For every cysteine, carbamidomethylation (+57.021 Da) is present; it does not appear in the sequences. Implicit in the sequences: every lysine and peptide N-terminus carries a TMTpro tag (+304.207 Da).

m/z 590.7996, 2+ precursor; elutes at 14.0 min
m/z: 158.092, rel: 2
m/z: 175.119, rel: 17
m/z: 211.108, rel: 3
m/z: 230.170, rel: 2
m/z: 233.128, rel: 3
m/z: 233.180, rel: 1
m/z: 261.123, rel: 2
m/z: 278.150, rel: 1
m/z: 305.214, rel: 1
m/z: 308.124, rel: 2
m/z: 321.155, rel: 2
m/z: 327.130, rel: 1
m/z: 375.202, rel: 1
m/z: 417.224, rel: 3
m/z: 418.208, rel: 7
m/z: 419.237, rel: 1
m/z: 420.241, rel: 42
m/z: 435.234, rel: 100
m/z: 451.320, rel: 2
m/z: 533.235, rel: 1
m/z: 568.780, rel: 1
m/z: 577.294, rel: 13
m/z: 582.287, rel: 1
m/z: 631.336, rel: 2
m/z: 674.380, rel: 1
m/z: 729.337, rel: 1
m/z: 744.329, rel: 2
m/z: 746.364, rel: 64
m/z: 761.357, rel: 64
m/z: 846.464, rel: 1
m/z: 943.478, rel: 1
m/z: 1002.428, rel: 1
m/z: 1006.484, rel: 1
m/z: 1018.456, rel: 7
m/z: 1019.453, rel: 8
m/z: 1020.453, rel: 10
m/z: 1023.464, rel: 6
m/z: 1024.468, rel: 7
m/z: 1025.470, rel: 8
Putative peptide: DPNDPYR 0.90
PTMs: only the fixed ones
Formula: C45[13C]7H78N12[15N]2O17
Calculated mass: 1179.5845 Da
Precursor error: +0.1 ppm
Explained intensity: 81%
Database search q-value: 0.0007
Protein match: AP-3 complex subunit delta-1 (Ap3d1, O54774)
Residues: 790-796
Species: Mus musculus
Explained peaks: y1 175.119 | y3 435.234 | y6 761.357 | b1 420.241 | b3 631.336 | b4 746.364 | b6 1006.484 | y1-NH3 158.092 | y2-NH3 321.155 | y3-H2O 417.224 | y3-NH3 418.208 | y4-NH3 533.235 | y6-NH3 744.329 | b4-NH3 729.337 | parent-NH3++ 582.287 | PY-CO internal 233.128 | PY internal 261.123 | PND internal 327.130 | tag ion 305.214

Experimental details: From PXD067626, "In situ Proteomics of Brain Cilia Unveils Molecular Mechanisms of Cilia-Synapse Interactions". The sample was obtained from Mus musculus. Conditions of this sample: extract: streptavidin-enriched biotinylated proteins; fraction: fraction 1. Proteolysis: trypsin. The method of fragmentation was HCD.